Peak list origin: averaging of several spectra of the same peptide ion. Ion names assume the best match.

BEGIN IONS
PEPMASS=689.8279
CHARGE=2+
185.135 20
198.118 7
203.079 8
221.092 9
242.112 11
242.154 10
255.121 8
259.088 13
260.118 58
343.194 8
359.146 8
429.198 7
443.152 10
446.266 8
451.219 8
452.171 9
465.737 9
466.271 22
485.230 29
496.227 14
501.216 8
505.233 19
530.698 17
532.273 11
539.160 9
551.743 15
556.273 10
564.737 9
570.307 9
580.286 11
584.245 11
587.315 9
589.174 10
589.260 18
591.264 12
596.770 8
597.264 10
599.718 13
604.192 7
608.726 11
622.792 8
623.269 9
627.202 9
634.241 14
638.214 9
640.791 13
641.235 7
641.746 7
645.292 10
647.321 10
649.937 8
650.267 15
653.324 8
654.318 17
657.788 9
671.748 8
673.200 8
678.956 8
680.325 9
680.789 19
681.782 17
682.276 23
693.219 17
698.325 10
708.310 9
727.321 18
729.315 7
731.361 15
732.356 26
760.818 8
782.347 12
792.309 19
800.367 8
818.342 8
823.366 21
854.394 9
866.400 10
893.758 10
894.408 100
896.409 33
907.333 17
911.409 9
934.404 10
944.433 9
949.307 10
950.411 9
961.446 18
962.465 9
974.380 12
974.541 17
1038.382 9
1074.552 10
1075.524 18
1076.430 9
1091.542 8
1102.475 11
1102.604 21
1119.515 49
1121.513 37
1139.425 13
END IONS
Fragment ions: [(894.41, "b9"), (260.12, "y3"), (1119.52, "b11"), (485.23, "y5"), (823.37, "b8"), (680.79, "precursor-H2O 2+"), (782.35, "y8"), (242.11, "y3-H2O"), (1102.48, "b11-NH3"), (556.27, "y6"), (597.26, "b6"), (708.31, "b7-H2O"), (911.41, "y9"), (653.32, "y7"), (429.20, "internal PTTE")]
Best hit: PAPTTEEPAPQPGS
ID confidence: 90%
Chemical formula: C59H91N15O23
Matched intensity: 26%
Residues the ladder does not order: P1-T5, P10-Q11, P12-S14

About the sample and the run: The analysed material came from Zea mays. For these spectra the fragmentation method was CID.